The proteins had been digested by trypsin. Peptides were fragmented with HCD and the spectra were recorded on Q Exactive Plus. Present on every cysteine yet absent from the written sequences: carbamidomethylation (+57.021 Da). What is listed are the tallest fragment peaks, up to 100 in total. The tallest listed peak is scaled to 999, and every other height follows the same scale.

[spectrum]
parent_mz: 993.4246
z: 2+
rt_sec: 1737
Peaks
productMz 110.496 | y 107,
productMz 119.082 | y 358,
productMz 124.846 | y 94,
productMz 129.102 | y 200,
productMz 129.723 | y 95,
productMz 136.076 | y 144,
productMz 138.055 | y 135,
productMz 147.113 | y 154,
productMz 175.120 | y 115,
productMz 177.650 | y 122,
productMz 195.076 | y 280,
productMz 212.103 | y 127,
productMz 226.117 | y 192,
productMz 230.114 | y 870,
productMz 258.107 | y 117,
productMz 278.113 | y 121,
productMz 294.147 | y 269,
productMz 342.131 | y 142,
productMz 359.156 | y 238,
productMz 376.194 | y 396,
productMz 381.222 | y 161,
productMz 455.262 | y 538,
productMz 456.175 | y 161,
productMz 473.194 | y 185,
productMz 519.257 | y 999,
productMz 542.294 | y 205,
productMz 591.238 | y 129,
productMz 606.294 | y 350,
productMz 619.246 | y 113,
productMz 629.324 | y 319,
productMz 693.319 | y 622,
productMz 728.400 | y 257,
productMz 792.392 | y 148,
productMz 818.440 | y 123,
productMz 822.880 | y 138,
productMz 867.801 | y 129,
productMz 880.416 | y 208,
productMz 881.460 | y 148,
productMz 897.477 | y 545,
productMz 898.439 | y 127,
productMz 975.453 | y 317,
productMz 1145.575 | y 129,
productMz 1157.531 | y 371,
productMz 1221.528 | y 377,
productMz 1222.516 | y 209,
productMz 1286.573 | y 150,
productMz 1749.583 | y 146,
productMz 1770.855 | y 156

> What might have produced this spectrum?
TQENYEGNEEVSSPQM(+15.99)K [0.99]

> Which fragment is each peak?
147.113 -> y1 +K, 294.147 -> y2 +M(+15.99), 519.257 -> y4 +PQ, 606.294 -> y5 +S, 693.319 -> y6 +S, 792.392 -> y7 +V, 1221.528 -> y11, 230.114 -> b2 +TQ, 359.156 -> b3 +E, 473.194 -> b4 +N, 129.102 -> y1-H2O, 455.262 -> y4-CH4SO, 542.294 -> y5-CH4SO, 629.324 -> y6-CH4SO, 212.103 -> b2-H2O, 342.131 -> b3-NH3, 456.175 -> b4-NH3, 226.117 -> int. PQ, 258.107 -> int. QE, 278.113 -> int. NY, 136.076 -> Y immonium

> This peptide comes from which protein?
Ubiquitin carboxyl-terminal hydrolase 9Y (USP9Y, O00507), residues 2537 to 2553.

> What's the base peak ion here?
m/z 519.257 corresponds to y4, i.e. the last 4 residues (PQMK), charge 1+.

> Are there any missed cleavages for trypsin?
The peptide contains none.